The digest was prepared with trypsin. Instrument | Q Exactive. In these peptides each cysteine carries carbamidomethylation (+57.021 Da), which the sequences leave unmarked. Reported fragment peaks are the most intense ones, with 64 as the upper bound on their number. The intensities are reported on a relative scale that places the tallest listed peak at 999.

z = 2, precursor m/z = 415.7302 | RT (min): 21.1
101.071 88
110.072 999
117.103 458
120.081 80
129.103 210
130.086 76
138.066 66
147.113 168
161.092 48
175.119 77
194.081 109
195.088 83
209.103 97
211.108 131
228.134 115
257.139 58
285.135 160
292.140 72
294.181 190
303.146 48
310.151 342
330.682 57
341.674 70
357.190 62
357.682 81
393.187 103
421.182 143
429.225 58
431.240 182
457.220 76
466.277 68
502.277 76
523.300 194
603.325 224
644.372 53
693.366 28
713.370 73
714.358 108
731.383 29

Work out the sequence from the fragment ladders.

Given a precursor m/z of 415.7302 and a charge of 2+, the neutral mass equals 829.446 Da.

From the C-terminus, the y series, with water plus one proton (19.018) as its origin:
y1 147.113: +128.095 = K
y2 294.181: +147.068 = F
y3 431.240: +137.059 = H
y4 502.277: +71.037 = A
y5 603.325: +101.048 = T
y6 731.383: +128.058 = Q
Taking the last y ion from MH+ leaves 99.07 = V

Peptide match VQTAHFK; calc. mass 829.445 Da.

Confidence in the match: 0.99
Peak assignments:
  101.07 Q immonium
  110.07 H immonium
  120.08 F immonium
  129.10 y1-H2O
  130.09 y1-NH3
  147.11 y1
  209.10 internal AH
  211.11 b2-NH3
  228.13 b2
  257.14 internal HF-CO
  285.14 internal HF
  292.14 internal TAH-H2O
  294.18 y2
  310.15 internal TAH
  357.19 y6-H2O++
  357.68 y6-NH3++
  431.24 y3
  457.22 internal TAHF
  502.28 y4
  603.33 y5
  713.37 y6-H2O
  714.36 y6-NH3
  731.38 y6